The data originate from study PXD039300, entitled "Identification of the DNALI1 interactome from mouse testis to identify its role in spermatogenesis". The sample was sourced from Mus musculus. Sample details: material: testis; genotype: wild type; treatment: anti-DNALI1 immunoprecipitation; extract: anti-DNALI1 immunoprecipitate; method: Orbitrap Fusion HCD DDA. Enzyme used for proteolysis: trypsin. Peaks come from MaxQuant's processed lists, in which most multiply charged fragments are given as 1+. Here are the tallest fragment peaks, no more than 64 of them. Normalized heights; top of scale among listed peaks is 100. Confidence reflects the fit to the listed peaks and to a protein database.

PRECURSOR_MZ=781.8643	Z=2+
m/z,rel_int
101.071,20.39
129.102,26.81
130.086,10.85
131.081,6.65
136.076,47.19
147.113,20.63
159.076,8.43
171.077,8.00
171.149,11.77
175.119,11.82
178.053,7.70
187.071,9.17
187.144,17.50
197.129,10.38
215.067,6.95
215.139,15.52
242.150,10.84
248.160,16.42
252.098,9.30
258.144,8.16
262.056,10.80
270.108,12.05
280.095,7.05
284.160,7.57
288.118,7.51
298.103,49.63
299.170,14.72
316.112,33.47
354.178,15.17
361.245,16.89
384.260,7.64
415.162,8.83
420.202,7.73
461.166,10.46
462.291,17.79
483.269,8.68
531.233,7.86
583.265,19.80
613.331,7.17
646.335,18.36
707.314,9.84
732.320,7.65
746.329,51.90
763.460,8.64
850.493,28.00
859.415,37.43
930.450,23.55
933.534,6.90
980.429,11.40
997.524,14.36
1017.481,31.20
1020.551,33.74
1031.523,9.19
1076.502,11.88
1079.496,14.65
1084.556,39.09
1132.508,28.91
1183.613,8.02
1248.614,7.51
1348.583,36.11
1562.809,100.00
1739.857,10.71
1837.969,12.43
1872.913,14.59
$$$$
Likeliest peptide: LTSEDSAIYYC[Propionamide]AR (prob. 35%); LTSEDSALYYC[Propionamide]AR (prob. 35%)
Annotated peaks for the first candidate: 136.076 immonium Y; 175.119 y1; 187.144 a2; 197.129 b2-H2O; 215.139 b2; 284.160 b3-H2O; 420.202 y3; 583.265 y4; 746.329 y5; 859.415 y6; 930.450 y7; 1017.481 y8; 1132.508 y9; 1348.583 y11